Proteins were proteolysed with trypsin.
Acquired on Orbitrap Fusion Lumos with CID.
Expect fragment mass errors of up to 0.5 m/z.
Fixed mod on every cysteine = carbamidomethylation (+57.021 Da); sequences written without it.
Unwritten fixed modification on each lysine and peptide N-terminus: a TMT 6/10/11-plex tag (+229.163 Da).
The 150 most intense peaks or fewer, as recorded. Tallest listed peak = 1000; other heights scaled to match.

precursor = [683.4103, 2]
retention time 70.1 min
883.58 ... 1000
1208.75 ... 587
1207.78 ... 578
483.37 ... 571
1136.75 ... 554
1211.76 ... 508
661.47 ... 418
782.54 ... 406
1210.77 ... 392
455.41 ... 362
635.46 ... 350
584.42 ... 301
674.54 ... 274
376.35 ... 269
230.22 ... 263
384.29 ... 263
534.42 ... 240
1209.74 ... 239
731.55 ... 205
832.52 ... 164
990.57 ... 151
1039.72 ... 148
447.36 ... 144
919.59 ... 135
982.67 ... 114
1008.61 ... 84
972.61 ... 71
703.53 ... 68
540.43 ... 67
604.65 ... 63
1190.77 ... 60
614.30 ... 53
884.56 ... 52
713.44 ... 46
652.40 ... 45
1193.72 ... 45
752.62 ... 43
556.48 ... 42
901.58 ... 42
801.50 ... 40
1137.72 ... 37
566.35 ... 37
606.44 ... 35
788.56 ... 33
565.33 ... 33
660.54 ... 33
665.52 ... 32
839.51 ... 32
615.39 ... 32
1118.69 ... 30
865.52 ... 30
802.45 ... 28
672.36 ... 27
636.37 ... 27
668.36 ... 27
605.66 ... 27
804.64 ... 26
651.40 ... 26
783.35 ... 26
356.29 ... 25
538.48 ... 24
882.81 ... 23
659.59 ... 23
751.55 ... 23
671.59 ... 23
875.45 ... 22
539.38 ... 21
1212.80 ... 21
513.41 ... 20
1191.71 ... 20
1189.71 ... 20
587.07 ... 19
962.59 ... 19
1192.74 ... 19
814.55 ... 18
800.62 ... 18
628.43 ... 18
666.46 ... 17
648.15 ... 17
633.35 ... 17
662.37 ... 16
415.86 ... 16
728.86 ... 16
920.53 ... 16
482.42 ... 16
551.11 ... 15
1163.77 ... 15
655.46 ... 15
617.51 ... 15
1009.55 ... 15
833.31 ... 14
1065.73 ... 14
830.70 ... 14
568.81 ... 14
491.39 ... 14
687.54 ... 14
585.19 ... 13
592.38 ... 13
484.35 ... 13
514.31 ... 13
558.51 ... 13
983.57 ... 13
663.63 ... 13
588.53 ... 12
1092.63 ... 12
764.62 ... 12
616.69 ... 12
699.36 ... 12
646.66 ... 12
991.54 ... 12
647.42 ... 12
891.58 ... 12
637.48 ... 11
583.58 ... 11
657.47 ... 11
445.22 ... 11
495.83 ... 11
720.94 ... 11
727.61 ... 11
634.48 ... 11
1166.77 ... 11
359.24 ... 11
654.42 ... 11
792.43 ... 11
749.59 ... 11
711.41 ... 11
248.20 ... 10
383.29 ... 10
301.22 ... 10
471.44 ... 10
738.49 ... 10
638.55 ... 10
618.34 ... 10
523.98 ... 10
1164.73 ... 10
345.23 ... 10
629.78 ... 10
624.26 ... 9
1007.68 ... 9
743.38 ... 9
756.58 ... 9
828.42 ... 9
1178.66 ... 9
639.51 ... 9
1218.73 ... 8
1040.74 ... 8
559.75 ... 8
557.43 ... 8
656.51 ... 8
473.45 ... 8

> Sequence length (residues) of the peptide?
9 residues long.

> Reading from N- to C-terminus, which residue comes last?
That is lysine (K).

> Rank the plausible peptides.
PGVTFTSAK (high, 99%)

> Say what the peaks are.
883.58 → y6
483.37 → b3
782.54 → y5
455.41 → a3
635.46 → y4
584.42 → b4
674.54 → p-H2O 2+
376.35 → y1
384.29 → b2
534.42 → y3
731.55 → b5
832.52 → b6
990.57 → b8
1039.72 → y8
447.36 → y2
919.59 → b7
982.67 → y7
972.61 → b8-H2O
703.53 → a5
884.56 → y6 13C
713.44 → b5-H2O
556.48 → a4
901.58 → b7-H2O
566.35 → b4-H2O
865.52 → y6-H2O
636.37 → y4 13C
783.35 → y5 13C
356.29 → a2
920.53 → b7 13C
484.35 → b3 13C
983.57 → y7 13C
991.54 → b8 13C
1040.74 → y8 13C

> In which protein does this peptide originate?
(E3-independent) E2 ubiquitin-conjugating enzyme (UBE2O, Q9C0C9), residues 917 to 925.

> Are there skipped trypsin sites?
The peptide contains none.

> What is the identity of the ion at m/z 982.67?
m/z 982.67 is y7: the last 7 residues (VTFTSAK), charge 1+.